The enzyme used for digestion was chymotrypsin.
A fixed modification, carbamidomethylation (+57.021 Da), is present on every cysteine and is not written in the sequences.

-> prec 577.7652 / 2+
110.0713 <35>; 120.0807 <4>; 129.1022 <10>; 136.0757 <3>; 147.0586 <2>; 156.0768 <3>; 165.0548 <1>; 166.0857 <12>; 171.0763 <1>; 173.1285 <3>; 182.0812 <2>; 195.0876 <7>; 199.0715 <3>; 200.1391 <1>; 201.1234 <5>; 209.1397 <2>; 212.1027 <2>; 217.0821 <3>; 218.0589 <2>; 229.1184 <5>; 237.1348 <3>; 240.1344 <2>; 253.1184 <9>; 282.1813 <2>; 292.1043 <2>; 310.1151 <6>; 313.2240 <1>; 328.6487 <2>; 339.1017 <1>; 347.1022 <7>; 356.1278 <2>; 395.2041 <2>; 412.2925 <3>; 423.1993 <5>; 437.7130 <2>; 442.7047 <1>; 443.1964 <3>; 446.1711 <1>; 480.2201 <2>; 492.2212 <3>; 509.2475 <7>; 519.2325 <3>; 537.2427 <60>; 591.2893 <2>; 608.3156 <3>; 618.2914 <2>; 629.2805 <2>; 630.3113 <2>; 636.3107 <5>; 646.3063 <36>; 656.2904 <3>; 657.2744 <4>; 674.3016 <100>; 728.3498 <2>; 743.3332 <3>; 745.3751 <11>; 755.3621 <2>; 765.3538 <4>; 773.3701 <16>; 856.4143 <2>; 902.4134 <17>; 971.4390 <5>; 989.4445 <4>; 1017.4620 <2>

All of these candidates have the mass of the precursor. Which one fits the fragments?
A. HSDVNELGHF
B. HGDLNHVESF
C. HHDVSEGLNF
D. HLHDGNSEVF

Answer: B, HGDLNHVESF. b and y ions matched: 3 for A, 12 for B, 3 for C and 4 for D.

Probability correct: 0.99
Peak assignments: 166.0857 (y1) | 253.1184 (y2) | 618.2914 (y5) | 1017.4620 (y9) | 195.0876 (b2) | 310.1151 (b3) | 423.1993 (b4) | 537.2427 (b5) | 674.3016 (b6) | 773.3701 (b7) | 902.4134 (b8) | 989.4445 (b9) | 292.1043 (b3-H2O) | 519.2325 (b5-H2O) | 656.2904 (b6-H2O) | 657.2744 (b6-NH3) | 328.6487 (b6-H2O^2) | 755.3621 (b7-H2O) | 442.7047 (b8-H2O^2) | 443.1964 (b8-NH3^2) | 971.4390 (b9-H2O) | 395.2041 (a4) | 509.2475 (a5) | 646.3063 (a6) | 745.3751 (a7) | 199.0715 (internal ES-H2O) | 201.1234 (internal DL-CO) | 209.1397 (internal HV-CO) | 217.0821 (internal ES) | 229.1184 (internal DL) | 237.1348 (internal HV) | 480.2201 (internal DLNH) | 110.0713 (Imm-H) | 120.0807 (Imm-F)